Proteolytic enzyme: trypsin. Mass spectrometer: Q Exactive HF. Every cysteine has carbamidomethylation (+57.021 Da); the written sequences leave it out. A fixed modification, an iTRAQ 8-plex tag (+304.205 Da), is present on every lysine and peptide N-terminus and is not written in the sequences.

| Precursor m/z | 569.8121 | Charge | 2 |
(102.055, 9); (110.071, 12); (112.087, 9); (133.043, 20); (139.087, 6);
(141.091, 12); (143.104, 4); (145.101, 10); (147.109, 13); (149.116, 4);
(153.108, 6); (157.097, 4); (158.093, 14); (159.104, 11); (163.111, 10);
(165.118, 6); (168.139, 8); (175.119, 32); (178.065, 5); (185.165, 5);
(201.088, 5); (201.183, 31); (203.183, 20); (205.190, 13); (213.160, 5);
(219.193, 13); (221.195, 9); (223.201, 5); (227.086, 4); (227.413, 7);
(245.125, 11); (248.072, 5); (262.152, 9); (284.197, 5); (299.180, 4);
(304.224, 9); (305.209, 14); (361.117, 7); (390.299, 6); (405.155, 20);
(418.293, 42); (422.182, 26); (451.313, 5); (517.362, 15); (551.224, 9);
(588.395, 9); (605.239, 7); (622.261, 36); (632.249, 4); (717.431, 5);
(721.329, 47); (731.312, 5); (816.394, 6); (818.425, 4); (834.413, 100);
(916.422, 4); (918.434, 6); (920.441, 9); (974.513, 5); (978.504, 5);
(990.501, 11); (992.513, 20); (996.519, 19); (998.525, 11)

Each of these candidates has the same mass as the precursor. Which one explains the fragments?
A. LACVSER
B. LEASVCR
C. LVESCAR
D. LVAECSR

Choice D, LVAECSR. The matched b and y ions number 3 for A, 3 for B, 5 for C and 10 for D.

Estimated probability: 0.99
Assigned peaks:
| m/z | ion |
|---|---|
| 175.119 | y1 |
| 262.152 | y2 |
| 422.182 | y3 |
| 551.224 | y4 |
| 622.261 | y5 |
| 721.329 | y6 |
| 418.293 | b1 |
| 517.362 | b2 |
| 588.395 | b3 |
| 717.431 | b4 |
| 158.093 | y1-NH3 |
| 245.125 | y2-NH3 |
| 405.155 | y3-NH3 |
| 605.239 | y5-NH3 |
| 390.299 | a1 |
| 361.117 | int AEC |
| 102.055 | imm E |
| 112.087 | imm R-NH3 |
| 133.043 | imm C(cam) |